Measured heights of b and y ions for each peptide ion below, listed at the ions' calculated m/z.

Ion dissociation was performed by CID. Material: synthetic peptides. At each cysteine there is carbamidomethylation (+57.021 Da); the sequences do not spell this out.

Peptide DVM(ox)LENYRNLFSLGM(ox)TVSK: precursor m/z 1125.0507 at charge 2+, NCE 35
1. 333.2133=8 y3
2. 362.1380=64 b3
3. 434.2609=142 y4
4. 475.2221=26 b4
5. 493.2548=4 y9 2+
6. 581.2963=38 y5
7. 604.2647=41 b5
8. 632.8032=5 b10 2+
9. 638.3178=419 y6
10. 684.8688=46 y12 2+
11. 706.3373=39 b11 2+
12. 718.3076=41 b6
13. 751.4019=304 y7
14. 766.4005=30 y13 2+
15. 806.3954=69 b13 2+
16. 823.4219=329 y14 2+
17. 834.9061=154 b14 2+
18. 838.4339=606 y8
19. 881.3710=96 b7
20. 887.9432=29 y15 2+
21. 908.4238=68 b15 2+
22. 985.5023=322 y9
23. 1008.4819=37 b17 2+
24. 1018.0030=365 y17 2+
25. 1037.4720=231 b8
26. 1051.9979=195 b18 2+
27. 1098.5863=430 y10
28. 1151.5150=144 b9
29. 1212.6293=177 y11
30. 1264.5990=423 b10
31. 1368.7303=102 y12
32. 1411.6675=834 b11
33. 1498.6995=346 b12
34. 1531.7937=65 y13
35. 1611.7836=1000 b13
36. 1645.8367=149 y14
37. 1668.8051=168 b14
38. 1774.8793=43 y15
39. 1815.8405=115 b15
40. 1887.9633=64 y16
41. 1916.8881=42 b16

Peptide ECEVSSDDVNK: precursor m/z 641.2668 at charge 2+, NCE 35
1. 261.1557=56 y2
2. 290.0805=25 b2
3. 339.1587=1 y6 2+
4. 360.2242=22 y3
5. 382.6747=5 y7 2+
6. 419.1231=30 b3
7. 432.2089=1 y8 2+
8. 475.2511=51 y4
9. 496.7302=6 y9 2+
10. 518.1915=36 b4
11. 576.7455=10 y10 2+
12. 590.2780=103 y5
13. 605.2236=20 b5
14. 677.3101=289 y6
15. 692.2556=4 b6
16. 764.3421=1000 y7
17. 807.2825=7 b7
18. 863.4105=183 y8
19. 922.3094=8 b8
20. 992.4531=106 y9
21. 1021.3779=15 b9
22. 1135.4208=8 b10
23. 1152.4838=1 y10

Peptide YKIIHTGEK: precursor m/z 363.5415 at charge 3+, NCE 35
1. 146.5864=3 b2 2+
2. 147.1128=255 y1
3. 167.0921=4 y3 2+
4. 203.1284=4 b3 2+
5. 217.6159=23 y4 2+
6. 259.6705=9 b4 2+
7. 276.1554=35 y2
8. 286.1454=150 y5 2+
9. 292.1656=401 b2
10. 328.2000=659 b5 2+
11. 342.6874=383 y6 2+
12. 378.7238=73 b6 2+
13. 399.2294=1000 y7 2+
14. 405.2496=91 b3
15. 407.2345=59 b7 2+
16. 434.2245=385 y4
17. 463.2769=992 y8 2+
18. 471.7558=636 b8 2+
19. 518.3337=45 b4
20. 571.2834=180 y5
21. 655.3926=21 b5
22. 684.3675=45 y6
23. 756.4403=3 b6
24. 797.4516=21 y7
25. 813.4617=2 b7
26. 925.5466=1 y8

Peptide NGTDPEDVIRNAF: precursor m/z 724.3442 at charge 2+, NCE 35
1. 237.1234=10 y2
2. 273.1194=28 b3
3. 351.1663=14 y3
4. 360.2136=3 y6 2+
5. 388.1463=133 b4
6. 482.2484=6 y8 2+
7. 485.1991=14 b5
8. 507.2674=279 y4
9. 530.7747=99 y9 2+
10. 549.2647=43 b10 2+
11. 588.2882=61 y10 2+
12. 606.2862=101 b11 2+
13. 614.2416=49 b6
14. 620.3515=148 y5
15. 638.8120=38 y11 2+
16. 641.8047=1000 b12 2+
17. 667.3228=94 y12 2+
18. 719.4199=19 y6
19. 729.2686=10 b7
20. 828.3370=74 b8
21. 834.4468=59 y7
22. 941.4211=117 b9
23. 963.4894=26 y8
24. 1060.5422=457 y9
25. 1097.5222=73 b10
26. 1175.5691=143 y10
27. 1211.5651=11 b11
28. 1276.6168=5 y11
29. 1282.6022=12 b12

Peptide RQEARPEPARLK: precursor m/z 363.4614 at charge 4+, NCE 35
1. 139.4375=1 y3 3+
2. 143.0871=1 b2 2+
3. 147.1128=21 y1
4. 163.1165=1 y4 3+
5. 195.4675=1 y5 3+
6. 207.6084=2 b3 2+
7. 208.6526=2 y3 2+
8. 214.4541=2 b5 3+
9. 238.4817=1 y6 3+
10. 243.1270=5 b4 2+
11. 244.1712=1 y4 2+
12. 246.8050=5 b6 3+
13. 260.1969=7 y2
14. 270.8326=7 y7 3+
15. 285.1670=50 b2
16. 289.8192=1 b7 3+
17. 292.6976=452 y5 2+
18. 321.1775=101 b5 2+
19. 322.1702=10 b8 3+
20. 345.8492=4 b9 3+
21. 346.5453=1000 y9 3+
22. 357.2189=1 y6 2+
23. 369.7039=40 b6 2+
24. 389.5595=27 y10 3+
25. 397.8829=326 b10 3+
26. 405.7452=34 y7 2+
27. 414.2096=322 b3
28. 416.2980=56 y3
29. 432.2457=10 y11 3+
30. 434.2252=442 b7 2+
31. 435.5776=134 b11 3+
32. 482.7516=12 b8 2+
33. 483.7958=9 y8 2+
34. 485.2467=8 b4
35. 487.3351=53 y4
36. 518.2701=16 b9 2+
37. 519.3143=18 y9 2+
38. 583.8356=11 y10 2+
39. 584.3879=64 y5
40. 596.3207=2 b10 2+
41. 641.3478=2 b5
42. 647.8649=3 y11 2+
43. 652.8627=1 b11 2+
44. 713.4304=1 y6
45. 810.4832=1 y7

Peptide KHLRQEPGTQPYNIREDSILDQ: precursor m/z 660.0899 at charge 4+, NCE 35
1. 262.1034=1000 y2
2. 266.1612=9 b2
3. 268.1768=10 b4 2+
4. 297.1716=2 b7 3+
5. 316.1788=6 b8 3+
6. 332.2061=8 b5 2+
7. 349.8613=3 b9 3+
8. 375.1874=711 y3
9. 379.2452=8 b3
10. 396.7274=23 b6 2+
11. 424.8984=45 b11 3+
12. 445.2538=14 b7 2+
13. 479.2529=54 b12 3+
14. 488.2407=119 y8 2+
15. 488.2715=119 y4
16. 517.2672=100 b13 3+
17. 524.2883=28 b9 2+
18. 544.7828=26 y9 2+
19. 554.9619=113 b14 3+
20. 575.3035=77 y5
21. 588.3176=240 b10 2+
22. 636.8440=83 b11 2+
23. 663.4049=1 b5
24. 683.3359=18 y11 2+
25. 690.3304=29 y6
26. 731.8622=28 y12 2+
27. 792.4475=133 b6
28. 819.3730=59 y7
29. 837.0859=357 y21 3+
30. 846.4154=28 y14 2+
31. 874.9261=21 y15 2+
32. 889.5002=32 b7
33. 923.4525=47 y16 2+
34. 946.5217=12 b8
35. 974.5110=14 b16 2+
36. 975.4742=30 y8
37. 987.9738=3 y17 2+
38. 1032.0245=27 b17 2+
39. 1047.5695=10 b9
40. 1075.5405=48 b18 2+
41. 1088.5582=20 y9
42. 1132.0825=107 b19 2+
43. 1175.6279=3 b10
44. 1186.5957=5 y20 2+
45. 1188.6245=1 b20 2+
46. 1202.6012=18 y10
47. 1365.6644=1 y11
48. 1462.7173=1 y12
49. 1549.7870=1 b13